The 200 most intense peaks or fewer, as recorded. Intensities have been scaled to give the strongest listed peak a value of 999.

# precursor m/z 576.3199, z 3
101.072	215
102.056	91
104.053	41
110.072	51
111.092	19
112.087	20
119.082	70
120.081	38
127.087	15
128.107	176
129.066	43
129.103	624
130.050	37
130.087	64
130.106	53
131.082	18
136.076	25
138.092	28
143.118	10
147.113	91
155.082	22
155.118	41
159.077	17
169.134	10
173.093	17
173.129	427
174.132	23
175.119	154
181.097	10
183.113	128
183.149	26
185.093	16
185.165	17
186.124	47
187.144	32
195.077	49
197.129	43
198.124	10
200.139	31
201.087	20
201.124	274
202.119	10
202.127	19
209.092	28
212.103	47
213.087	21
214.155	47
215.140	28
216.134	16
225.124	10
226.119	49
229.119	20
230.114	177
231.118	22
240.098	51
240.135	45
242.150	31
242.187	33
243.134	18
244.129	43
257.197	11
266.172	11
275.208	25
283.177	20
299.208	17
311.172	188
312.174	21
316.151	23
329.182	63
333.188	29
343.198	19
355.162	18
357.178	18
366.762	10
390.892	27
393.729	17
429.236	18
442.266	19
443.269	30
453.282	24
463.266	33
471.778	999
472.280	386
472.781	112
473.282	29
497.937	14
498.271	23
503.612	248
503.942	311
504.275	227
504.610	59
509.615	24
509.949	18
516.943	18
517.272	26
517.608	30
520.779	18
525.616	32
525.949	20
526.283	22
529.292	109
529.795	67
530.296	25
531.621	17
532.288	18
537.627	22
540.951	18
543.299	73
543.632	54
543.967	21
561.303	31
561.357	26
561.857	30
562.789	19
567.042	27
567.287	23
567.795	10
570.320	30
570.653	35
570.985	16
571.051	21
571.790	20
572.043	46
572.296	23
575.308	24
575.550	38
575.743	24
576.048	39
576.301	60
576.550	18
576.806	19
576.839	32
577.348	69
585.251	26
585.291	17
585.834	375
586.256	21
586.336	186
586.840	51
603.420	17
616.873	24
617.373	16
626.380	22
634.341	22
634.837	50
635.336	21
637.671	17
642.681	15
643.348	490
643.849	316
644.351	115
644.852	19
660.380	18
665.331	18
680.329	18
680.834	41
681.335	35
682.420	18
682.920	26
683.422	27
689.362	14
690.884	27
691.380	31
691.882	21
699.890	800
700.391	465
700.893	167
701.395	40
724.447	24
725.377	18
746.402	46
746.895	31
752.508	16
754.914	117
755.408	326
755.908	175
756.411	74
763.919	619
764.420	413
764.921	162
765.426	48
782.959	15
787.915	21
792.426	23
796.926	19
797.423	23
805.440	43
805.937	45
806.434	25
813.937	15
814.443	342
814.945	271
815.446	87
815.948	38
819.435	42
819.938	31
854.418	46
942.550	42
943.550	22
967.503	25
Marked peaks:
175.119  y(1) +R
266.172  y(4) 2+ +LSR
660.380  y(5) +E
443.269  y(7) 2+ +PK
942.550  y(8) +G
471.778  y(8) 2+
529.292  y(9) 2+ +D
585.834  y(10) 2+ +L
643.348  y(11) 2+ +D
699.890  y(12) 2+ +L
763.919  y(13) 2+ +Q
509.615  y(13) 3+
814.443  y(14) 2+ +T
543.299  y(14) 3+
201.124  b(2) +VT
329.182  b(3) +Q
442.266  b(4) +L
463.266  y(8)-NH3 2+
520.779  y(9)-NH3 2+
634.341  y(11)-H2O 2+
634.837  y(11)-NH3 2+
690.884  y(12)-H2O 2+
691.380  y(12)-NH3 2+
754.914  y(13)-H2O 2+
755.408  y(13)-NH3 2+
805.440  y(14)-H2O 2+
183.113  b(2)-H2O
311.172  b(3)-H2O
173.129  a(2)
570.320  parent-H2O 3+
127.087  int GP-CO
155.082  int GP
202.119  int TQ-CO
212.103  int TQ-H2O
214.155  int QL-CO
215.140  int EL-CO
225.124  int EL-H2O
229.119  int LD
230.114  int TQ
242.150  int QL
243.134  int EL
283.177  int GPK
343.198  int TQL
357.178  int QLD
101.072  imm(Q)
102.056  imm(E)
112.087  imm(R-NH3)
174.132  a(2) 13C
202.127  b(2) 13C
231.118  int TQ 13C
312.174  b(3)-H2O 13C
472.280  y(8) 2+ 13C
472.781  y(8) 2+ 13C2
473.282  y(8) 2+ 13C3
509.949  y(13) 3+ 13C
529.795  y(9) 2+ 13C
530.296  y(9) 2+ 13C2
543.632  y(14) 3+ 13C
543.967  y(14) 3+ 13C2
570.653  parent-H2O 3+ 13C
570.985  parent-H2O 3+ 13C2
586.336  y(10) 2+ 13C
586.840  y(10) 2+ 13C2
635.336  y(11)-NH3 2+ 13C
643.849  y(11) 2+ 13C
644.351  y(11) 2+ 13C2
644.852  y(11) 2+ 13C3
691.882  y(12)-NH3 2+ 13C
700.391  y(12) 2+ 13C
700.893  y(12) 2+ 13C2
701.395  y(12) 2+ 13C3
755.908  y(13)-NH3 2+ 13C
756.411  y(13)-NH3 2+ 13C2
764.420  y(13) 2+ 13C
764.921  y(13) 2+ 13C2
765.426  y(13) 2+ 13C3
805.937  y(14)-H2O 2+ 13C
806.434  y(14)-H2O 2+ 13C2
814.945  y(14) 2+ 13C
815.446  y(14) 2+ 13C2
815.948  y(14) 2+ 13C3
943.550  y(8) 13C
Best match: VTQLDLDGPKELSRR
Est. probability: 99%
Mods: none | Theoretical neutral mass: 1725.9373 Da | Precursor error: +0.3 ppm | Backbone bonds with an ion: 11 of 14 | Protein's organism: Homo sapiens | Stretches of unproven order: P9-K10, L12-R14

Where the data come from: The sample was taken from Homo sapiens. Digestion enzyme: trypsin. Precursor fragmentation: HCD.